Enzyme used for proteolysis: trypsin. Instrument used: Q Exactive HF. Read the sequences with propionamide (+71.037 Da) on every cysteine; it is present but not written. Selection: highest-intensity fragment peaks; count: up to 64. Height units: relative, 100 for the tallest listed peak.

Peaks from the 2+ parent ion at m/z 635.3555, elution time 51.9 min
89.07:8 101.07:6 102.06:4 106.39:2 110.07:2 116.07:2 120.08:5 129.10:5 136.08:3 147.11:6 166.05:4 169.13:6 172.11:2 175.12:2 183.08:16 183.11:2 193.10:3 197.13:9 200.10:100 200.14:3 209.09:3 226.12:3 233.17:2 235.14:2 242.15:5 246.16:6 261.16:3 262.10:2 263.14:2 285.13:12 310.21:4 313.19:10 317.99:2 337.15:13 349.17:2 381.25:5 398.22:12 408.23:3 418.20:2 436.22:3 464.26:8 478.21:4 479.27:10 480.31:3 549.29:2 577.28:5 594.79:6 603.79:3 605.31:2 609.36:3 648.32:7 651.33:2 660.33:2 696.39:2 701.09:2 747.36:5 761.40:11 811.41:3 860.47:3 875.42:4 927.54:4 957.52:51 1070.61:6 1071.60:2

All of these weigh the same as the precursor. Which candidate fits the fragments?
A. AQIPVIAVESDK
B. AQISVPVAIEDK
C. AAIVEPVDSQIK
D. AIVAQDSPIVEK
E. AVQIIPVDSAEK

Result: A, AQIPVIAVESDK. Match counts for b and y ions: 12 for A, 6 for B, 1 for C, 1 for D and 2 for E.

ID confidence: confident, 99%
Fragment ions: 101.07 -> imm(Q); 102.06 -> imm(E); 129.10 -> y1-H2O; 147.11 -> y1; 169.13 -> internal PV-CO; 172.11 -> a2; 183.08 -> b2-NH3; 197.13 -> internal PV; 200.10 -> b2; 242.15 -> internal QI; 310.21 -> internal IPV; 313.19 -> b3; 349.17 -> y3; 381.25 -> internal PVIA; 478.21 -> y4; 479.27 -> y9++; 480.31 -> internal PVIAV; 577.28 -> y5; 609.36 -> internal PVIAVE; 648.32 -> y6; 761.40 -> y7; 860.47 -> y8; 957.52 -> y9; 1070.61 -> y10